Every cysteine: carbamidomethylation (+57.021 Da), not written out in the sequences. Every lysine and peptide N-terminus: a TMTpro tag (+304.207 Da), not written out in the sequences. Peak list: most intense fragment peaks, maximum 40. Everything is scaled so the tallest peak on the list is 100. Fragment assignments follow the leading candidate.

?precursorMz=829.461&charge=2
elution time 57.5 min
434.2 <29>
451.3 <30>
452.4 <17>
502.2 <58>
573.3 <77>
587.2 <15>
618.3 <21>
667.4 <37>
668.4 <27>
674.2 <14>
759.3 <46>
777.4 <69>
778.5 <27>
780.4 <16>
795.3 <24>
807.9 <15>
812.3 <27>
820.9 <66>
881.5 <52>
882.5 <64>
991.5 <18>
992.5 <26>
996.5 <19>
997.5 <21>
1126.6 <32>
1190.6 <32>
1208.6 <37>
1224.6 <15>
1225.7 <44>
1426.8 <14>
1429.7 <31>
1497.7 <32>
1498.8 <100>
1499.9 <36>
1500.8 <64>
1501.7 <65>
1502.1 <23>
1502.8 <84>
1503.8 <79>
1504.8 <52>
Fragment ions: 434.2 = b(1), 451.3 = y(1), 667.4 = y(3), 777.4 = b(4), 778.5 = b(4) isotope, 780.4 = y(4), 820.9 = precursor-H2O(2+), 881.5 = y(5), 991.5 = b(6), 996.5 = y(6), 1224.6 = y(8)
Peptide call: EVEDTLSEK - secure, 99%
Mods: only the fixed ones; Chemical formula: C59[13C]14H122N12[15N]4O26; Cleavages seen: 6 of 8; Protein match: ATP-dependent Clp protease, ATP-binding subunit ClpC (KY5_4488, A0A291QDC0); Taxon: Streptomyces formicae; Neutral mass: 1656.907 Da; Order taken from the database: V2-E3, S7-E8

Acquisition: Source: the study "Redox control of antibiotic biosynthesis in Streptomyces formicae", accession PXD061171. Organism(s): Streptomyces formicae. Sample details: material: whole-cell biomass; medium: SFM agar; time: 5 days growth. Protease used: trypsin. Peptides were fragmented with CID and the spectra were recorded on Orbitrap Eclipse. Expect fragment mass errors of up to 0.5 m/z.